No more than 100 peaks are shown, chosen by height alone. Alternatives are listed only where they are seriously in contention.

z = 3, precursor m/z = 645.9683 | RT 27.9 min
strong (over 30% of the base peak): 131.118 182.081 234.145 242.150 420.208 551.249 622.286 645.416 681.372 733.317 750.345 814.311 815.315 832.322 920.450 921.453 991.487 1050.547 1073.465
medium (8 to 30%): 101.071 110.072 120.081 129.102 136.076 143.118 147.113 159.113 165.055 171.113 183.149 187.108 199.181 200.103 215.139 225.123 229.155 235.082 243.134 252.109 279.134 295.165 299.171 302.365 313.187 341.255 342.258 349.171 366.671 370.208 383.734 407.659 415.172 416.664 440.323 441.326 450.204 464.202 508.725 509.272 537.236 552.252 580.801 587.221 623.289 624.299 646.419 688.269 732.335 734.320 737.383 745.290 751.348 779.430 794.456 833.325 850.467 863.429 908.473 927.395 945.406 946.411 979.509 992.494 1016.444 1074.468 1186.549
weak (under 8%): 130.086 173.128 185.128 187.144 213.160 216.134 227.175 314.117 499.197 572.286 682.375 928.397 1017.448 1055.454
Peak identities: 147.113 y1, 234.145 y2, 349.171 y3, 420.208 y4, 551.249 y5, 622.286 y6, 750.345 y7, 863.429 y8, 920.450 y9, 991.487 y10, 252.109 b2, 415.172 b3, 587.221 b5, 688.269 b6, 745.290 b7, 832.322 b8, 416.664 b8^2, 945.406 b9, 1016.444 b10, 508.725 b10^2, 1073.465 b11, 537.236 b11^2, 1186.549 b12, 129.102 y1-H2O, 130.086 y1-NH3, 216.134 y2-H2O, 732.335 y7-H2O, 733.317 y7-NH3, 366.671 y7-H2O^2, 235.082 b2-NH3, 814.311 b8-H2O, 407.659 b8-H2O^2, 927.395 b9-H2O, 464.202 b9-H2O^2, 1055.454 b11-H2O, 143.118 internal GL-CO, 171.113 internal GL, 185.128 internal LA, 200.103 internal QA, 299.171 internal GLQ, 370.208 internal AGLQ, 101.071 imm Q, 110.072 imm H, 136.076 imm Y, 552.252 y5 M+1, 623.289 y6 M+1, 734.320 y7-NH3 M+1, 751.348 y7 M+1, 815.315 b8-H2O M+1, 833.325 b8 M+1, 921.453 y9 M+1, 928.397 b9-H2O M+1, 946.411 b9 M+1, 992.494 y10 M+1, 1017.448 b10 M+1, 1074.468 b11 M+1
Peptide: NHYGDTGSLAGLQAMADSK, probability 99%
PTMs: none; Share of listed intensity explained: 63%; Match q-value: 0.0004; Protein match: DotC (dotC, A0A128XJK1); Measured neutral mass: 1934.883 Da; Residues whose order the peaks leave open: N1-H2, G4-D5
Further peaks fit a co-eluting peptide: LQAELIDQYAK/2 at m/z 646.35, with 242.150 b2, 313.187 b3, 509.272 y4, 624.299 y5, 737.383 y6, 850.467 y7, 979.509 y8, 1050.547 y9

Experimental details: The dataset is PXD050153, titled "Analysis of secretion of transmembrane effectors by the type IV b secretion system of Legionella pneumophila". Sample organism: Legionella pneumophila. Proteins were digested with trypsin. Mass spectrometer Q Exactive, fragmentation HCD.